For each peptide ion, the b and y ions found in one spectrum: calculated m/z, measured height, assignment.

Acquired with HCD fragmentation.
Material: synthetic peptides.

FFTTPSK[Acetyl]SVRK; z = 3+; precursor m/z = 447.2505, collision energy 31
<pre>
m/z:147.113 intensity:4 assignment:y1
m/z:295.144 intensity:5 assignment:b2
m/z:303.214 intensity:1 assignment:y2
m/z:330.214 intensity:1 assignment:y5 2+
m/z:373.730 intensity:6 assignment:y6 2+
m/z:422.256 intensity:100 assignment:y7 2+
m/z:472.780 intensity:15 assignment:y8 2+
m/z:489.314 intensity:13 assignment:y4
m/z:523.304 intensity:7 assignment:y9 2+
m/z:596.838 intensity:3 assignment:y10 2+
m/z:659.420 intensity:9 assignment:y5
m/z:746.452 intensity:18 assignment:y6
m/z:843.505 intensity:59 assignment:y7
m/z:944.552 intensity:6 assignment:y8
</pre>

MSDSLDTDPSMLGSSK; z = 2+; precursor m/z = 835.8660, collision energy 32
<pre>
m/z:147.113 intensity:4 assignment:y1
m/z:219.080 intensity:14 assignment:b2
m/z:234.145 intensity:6 assignment:y2
m/z:321.177 intensity:6 assignment:y3
m/z:334.107 intensity:16 assignment:b3
m/z:378.198 intensity:30 assignment:y4
m/z:421.139 intensity:16 assignment:b4
m/z:491.282 intensity:21 assignment:y5
m/z:534.223 intensity:3 assignment:b5
m/z:622.323 intensity:8 assignment:y6
m/z:649.250 intensity:5 assignment:b6
m/z:709.355 intensity:5 assignment:y7
m/z:750.297 intensity:1 assignment:b7
m/z:806.408 intensity:100 assignment:y8
m/z:865.324 intensity:2 assignment:b8
m/z:921.435 intensity:19 assignment:y9
m/z:1022.482 intensity:24 assignment:y10
m/z:1137.509 intensity:43 assignment:y11
m/z:1250.593 intensity:10 assignment:y12
m/z:1337.625 intensity:7 assignment:y13
m/z:1452.652 intensity:4 assignment:y14
m/z:1539.684 intensity:3 assignment:y15
</pre>

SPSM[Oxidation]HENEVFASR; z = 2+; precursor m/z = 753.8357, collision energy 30
<pre>
m/z:175.119 intensity:33 assignment:y1
m/z:185.092 intensity:18 assignment:b2
m/z:262.151 intensity:12 assignment:y2
m/z:272.124 intensity:12 assignment:b3
m/z:333.188 intensity:17 assignment:y3
m/z:419.159 intensity:15 assignment:b4
m/z:480.257 intensity:34 assignment:y4
m/z:544.760 intensity:64 assignment:y9 2+
m/z:579.325 intensity:34 assignment:y5
m/z:618.277 intensity:57 assignment:y10 2+
m/z:661.793 intensity:67 assignment:y11 2+
m/z:710.320 intensity:69 assignment:y12 2+
m/z:822.410 intensity:75 assignment:y7
m/z:951.453 intensity:100 assignment:y8
m/z:1088.512 intensity:100 assignment:y9
</pre>

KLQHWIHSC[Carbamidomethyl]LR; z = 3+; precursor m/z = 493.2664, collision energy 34
<pre>
m/z:175.119 intensity:100 assignment:y1
m/z:242.186 intensity:14 assignment:b2
m/z:288.203 intensity:11 assignment:y2
m/z:336.666 intensity:46 assignment:y5 2+
m/z:347.195 intensity:11 assignment:b5 2+
m/z:370.245 intensity:6 assignment:b3
m/z:393.208 intensity:6 assignment:y6 2+
m/z:448.234 intensity:14 assignment:y3
m/z:472.267 intensity:14 assignment:b7 2+
m/z:486.248 intensity:14 assignment:y7 2+
m/z:507.304 intensity:29 assignment:b4
m/z:535.266 intensity:89 assignment:y4
m/z:554.777 intensity:49 assignment:y8 2+
m/z:618.806 intensity:9 assignment:y9 2+
m/z:672.325 intensity:100 assignment:y5
m/z:675.348 intensity:23 assignment:y10 2+
m/z:693.383 intensity:11 assignment:b5
m/z:785.409 intensity:49 assignment:y6
m/z:806.467 intensity:6 assignment:b6
m/z:971.488 intensity:31 assignment:y7
m/z:1108.547 intensity:6 assignment:y8
</pre>

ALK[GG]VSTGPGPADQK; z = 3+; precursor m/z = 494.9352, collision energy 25
<pre>
m/z:147.113 intensity:4 assignment:y1
m/z:185.128 intensity:22 assignment:b2
m/z:275.171 intensity:25 assignment:y2
m/z:279.648 intensity:22 assignment:y5 2+
m/z:308.158 intensity:2 assignment:y6 2+
m/z:356.685 intensity:99 assignment:y7 2+
m/z:385.196 intensity:36 assignment:y8 2+
m/z:386.222 intensity:4 assignment:b7 2+
m/z:390.198 intensity:6 assignment:y3
m/z:427.266 intensity:22 assignment:b3
m/z:435.719 intensity:8 assignment:y9 2+
m/z:461.235 intensity:8 assignment:y4
m/z:463.259 intensity:2 assignment:b9 2+
m/z:479.235 intensity:5 assignment:y10 2+
m/z:526.335 intensity:12 assignment:b4
m/z:528.770 intensity:8 assignment:y11 2+
m/z:558.288 intensity:62 assignment:y5
m/z:613.367 intensity:7 assignment:b5
m/z:615.310 intensity:52 assignment:y6
m/z:649.839 intensity:100 assignment:y12 2+
m/z:706.381 intensity:6 assignment:y13 2+
m/z:712.362 intensity:57 assignment:y7
m/z:714.414 intensity:11 assignment:b6
m/z:769.384 intensity:26 assignment:y8
m/z:771.436 intensity:32 assignment:b7
m/z:870.432 intensity:8 assignment:y9
m/z:925.510 intensity:5 assignment:b9
m/z:957.464 intensity:18 assignment:y10
m/z:1056.532 intensity:2 assignment:y11
</pre>

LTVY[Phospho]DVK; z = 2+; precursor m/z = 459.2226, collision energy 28
<pre>
m/z:147.113 intensity:11 assignment:y1
m/z:215.139 intensity:25 assignment:b2
m/z:246.181 intensity:41 assignment:y2
m/z:352.157 intensity:4 assignment:y5 2+
m/z:361.208 intensity:7 assignment:y3
m/z:402.681 intensity:5 assignment:y6 2+
m/z:604.238 intensity:42 assignment:y4
m/z:672.264 intensity:4 assignment:b5
m/z:703.306 intensity:100 assignment:y5
m/z:804.354 intensity:83 assignment:y6
</pre>

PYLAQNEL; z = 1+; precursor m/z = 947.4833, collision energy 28
<pre>
m/z:261.123 intensity:83 assignment:b2
m/z:374.207 intensity:100 assignment:b3
m/z:375.187 intensity:22 assignment:y3
m/z:445.245 intensity:67 assignment:b4
m/z:503.246 intensity:27 assignment:y4
m/z:573.303 intensity:76 assignment:b5
m/z:574.283 intensity:25 assignment:y5
m/z:687.346 intensity:50 assignment:b6
m/z:816.389 intensity:74 assignment:b7
</pre>

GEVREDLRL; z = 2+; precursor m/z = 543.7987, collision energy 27
<pre>
m/z:132.102 intensity:2 assignment:y1
m/z:187.071 intensity:2 assignment:b2
m/z:288.203 intensity:12 assignment:y2
m/z:401.287 intensity:89 assignment:y3
m/z:442.241 intensity:3 assignment:b4
m/z:450.767 intensity:58 assignment:y7 2+
m/z:478.251 intensity:8 assignment:b8 2+
m/z:516.314 intensity:2 assignment:y4
m/z:645.357 intensity:3 assignment:y5
m/z:686.310 intensity:100 assignment:b6
m/z:799.394 intensity:3 assignment:b7
</pre>

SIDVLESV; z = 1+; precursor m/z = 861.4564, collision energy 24
<pre>
m/z:201.123 intensity:4 assignment:b2
m/z:205.118 intensity:8 assignment:y2
m/z:316.150 intensity:40 assignment:b3
m/z:334.161 intensity:8 assignment:y3
m/z:415.219 intensity:100 assignment:b4
m/z:447.245 intensity:30 assignment:y4
m/z:528.303 intensity:88 assignment:b5
m/z:546.313 intensity:9 assignment:y5
m/z:657.345 intensity:82 assignment:b6
m/z:661.340 intensity:8 assignment:y6
m/z:744.377 intensity:49 assignment:b7
</pre>

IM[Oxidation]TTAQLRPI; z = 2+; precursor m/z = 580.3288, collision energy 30
<pre>
m/z:132.102 intensity:2 assignment:y1
m/z:229.155 intensity:16 assignment:y2
m/z:261.127 intensity:40 assignment:b2
m/z:362.174 intensity:9 assignment:b3
m/z:385.256 intensity:10 assignment:y3
m/z:466.255 intensity:3 assignment:b8 2+
m/z:498.340 intensity:14 assignment:y4
m/z:514.781 intensity:17 assignment:b9 2+
m/z:523.787 intensity:9 assignment:y9 2+
m/z:626.398 intensity:17 assignment:y5
m/z:662.318 intensity:2 assignment:b6
m/z:697.436 intensity:21 assignment:y6
m/z:798.483 intensity:27 assignment:y7
m/z:899.531 intensity:100 assignment:y8
m/z:931.503 intensity:7 assignment:b8
m/z:1028.556 intensity:2 assignment:b9
m/z:1046.566 intensity:6 assignment:y9
</pre>

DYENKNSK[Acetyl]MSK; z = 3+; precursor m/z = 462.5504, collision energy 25
<pre>
m/z:147.113 intensity:5 assignment:y1
m/z:234.145 intensity:7 assignment:y2
m/z:279.098 intensity:19 assignment:b2
m/z:311.665 intensity:3 assignment:y5 2+
m/z:365.185 intensity:11 assignment:y3
m/z:408.140 intensity:2 assignment:b3
m/z:432.734 intensity:8 assignment:y7 2+
m/z:489.755 intensity:37 assignment:y8 2+
m/z:535.291 intensity:6 assignment:y4
m/z:554.277 intensity:100 assignment:y9 2+
m/z:622.323 intensity:8 assignment:y5
m/z:635.808 intensity:8 assignment:y10 2+
m/z:736.366 intensity:11 assignment:y6
m/z:764.321 intensity:2 assignment:b6
m/z:864.461 intensity:3 assignment:y7
</pre>

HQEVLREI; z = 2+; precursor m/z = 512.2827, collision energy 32
<pre>
m/z:132.102 intensity:16 assignment:y1
m/z:266.125 intensity:32 assignment:b2
m/z:382.214 intensity:7 assignment:b6 2+
m/z:395.167 intensity:6 assignment:b3
m/z:417.246 intensity:7 assignment:y3
m/z:446.735 intensity:6 assignment:b7 2+
m/z:494.236 intensity:7 assignment:b4
m/z:530.330 intensity:14 assignment:y4
m/z:629.398 intensity:22 assignment:y5
m/z:758.441 intensity:83 assignment:y6
m/z:886.499 intensity:100 assignment:y7
</pre>

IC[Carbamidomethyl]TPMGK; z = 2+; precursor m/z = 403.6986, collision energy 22
<pre>
m/z:147.113 intensity:13 assignment:y1
m/z:204.134 intensity:6 assignment:y2
m/z:274.122 intensity:45 assignment:b2
m/z:335.175 intensity:1 assignment:y3
m/z:347.157 intensity:11 assignment:y6 2+
m/z:375.170 intensity:7 assignment:b3
m/z:432.228 intensity:35 assignment:y4
m/z:533.275 intensity:100 assignment:y5
m/z:693.306 intensity:100 assignment:y6
</pre>

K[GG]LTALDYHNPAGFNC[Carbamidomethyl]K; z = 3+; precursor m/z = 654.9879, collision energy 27
<pre>
m/z:147.113 intensity:10 assignment:y1
m/z:307.143 intensity:12 assignment:y2
m/z:356.229 intensity:25 assignment:b2
m/z:397.187 intensity:9 assignment:y7 2+
m/z:421.186 intensity:8 assignment:y3
m/z:457.277 intensity:11 assignment:b3
m/z:522.738 intensity:14 assignment:y9 2+
m/z:528.314 intensity:5 assignment:b4
m/z:528.777 intensity:20 assignment:b8 2+
m/z:568.255 intensity:4 assignment:y4
m/z:585.799 intensity:36 assignment:b9 2+
m/z:604.269 intensity:32 assignment:y10 2+
m/z:625.276 intensity:10 assignment:y5
m/z:634.325 intensity:5 assignment:b10 2+
m/z:661.783 intensity:9 assignment:y11 2+
m/z:696.313 intensity:5 assignment:y6
m/z:718.325 intensity:17 assignment:y12 2+
m/z:753.843 intensity:22 assignment:y13 2+
m/z:756.425 intensity:13 assignment:b6
m/z:793.366 intensity:88 assignment:y7
m/z:804.367 intensity:100 assignment:y14 2+
m/z:828.910 intensity:5 assignment:b14 2+
m/z:860.909 intensity:16 assignment:y15 2+
m/z:907.409 intensity:37 assignment:y8
m/z:919.488 intensity:16 assignment:b7
m/z:1044.468 intensity:10 assignment:y9
m/z:1056.547 intensity:6 assignment:b8
</pre>